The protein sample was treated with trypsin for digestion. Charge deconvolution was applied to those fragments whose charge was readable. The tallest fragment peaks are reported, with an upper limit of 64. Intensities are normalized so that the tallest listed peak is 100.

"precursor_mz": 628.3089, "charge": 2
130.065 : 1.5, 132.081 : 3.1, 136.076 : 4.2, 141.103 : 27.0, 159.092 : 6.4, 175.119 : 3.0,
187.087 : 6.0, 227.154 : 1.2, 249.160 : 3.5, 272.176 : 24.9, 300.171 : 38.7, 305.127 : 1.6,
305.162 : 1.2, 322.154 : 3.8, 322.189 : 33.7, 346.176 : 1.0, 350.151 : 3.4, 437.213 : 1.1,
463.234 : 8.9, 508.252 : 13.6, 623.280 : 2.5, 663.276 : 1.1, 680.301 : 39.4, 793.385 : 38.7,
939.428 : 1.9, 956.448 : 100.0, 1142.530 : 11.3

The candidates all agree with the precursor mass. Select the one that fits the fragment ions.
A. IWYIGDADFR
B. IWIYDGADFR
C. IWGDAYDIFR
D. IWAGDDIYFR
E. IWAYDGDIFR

The answer is A, IWYIGDADFR. The matched b and y ions number 11 for A, 8 for B, 5 for C, 5 for D and 5 for E.

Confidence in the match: 0.99
Peak annotations: 136.076 is imm(Y), 159.092 is imm(W), 175.119 is y1, 272.176 is a2, 300.171 is b2, 305.162 is y2-NH3, 322.154 is internal-WY-CO, 322.189 is y2, 350.151 is internal-WY, 437.213 is y3, 463.234 is b3, 508.252 is y4, 623.280 is y5, 663.276 is y6-NH3, 680.301 is y6, 793.385 is y7, 939.428 is y8-NH3, 956.448 is y8, 1142.530 is y9